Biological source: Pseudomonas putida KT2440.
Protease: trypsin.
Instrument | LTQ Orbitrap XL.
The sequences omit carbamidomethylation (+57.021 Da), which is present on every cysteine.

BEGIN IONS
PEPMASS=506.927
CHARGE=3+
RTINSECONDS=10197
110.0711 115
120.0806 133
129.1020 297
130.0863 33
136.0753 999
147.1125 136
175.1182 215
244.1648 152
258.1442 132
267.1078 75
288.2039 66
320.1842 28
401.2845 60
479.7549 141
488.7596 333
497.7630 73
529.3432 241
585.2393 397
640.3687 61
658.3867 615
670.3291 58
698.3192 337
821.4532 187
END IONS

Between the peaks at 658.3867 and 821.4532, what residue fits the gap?
Gap of 163.0665 observed, consistent with residue mass 163.0633 for tyrosine (Y).

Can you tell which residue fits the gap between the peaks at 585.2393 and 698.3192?
The interval measures 113.0799 and matches leucine or isoleucine (L/I), residue mass 113.0841.

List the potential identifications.
HEFGNLYEQLLR
Estimated confidence: confident, 99%
Competing matches: nothing close

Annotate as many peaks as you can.
175.1182 -> y1, 288.2039 -> y2, 401.2845 -> y3, 529.3432 -> y4, 658.3867 -> y5, 821.4532 -> y6, 267.1078 -> b2, 585.2393 -> b5, 698.3192 -> b6, 640.3687 -> y5-H2O, 670.3291 -> a6, 110.0711 -> imm H, 120.0806 -> imm F, 136.0753 -> imm Y

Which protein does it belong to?
site-specific DNA-methyltransferase (adenine-specific) (hsdM, Q88DS8), residues 142 to 153.

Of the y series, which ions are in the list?
y1, y2, y3, y4, y5 and y6.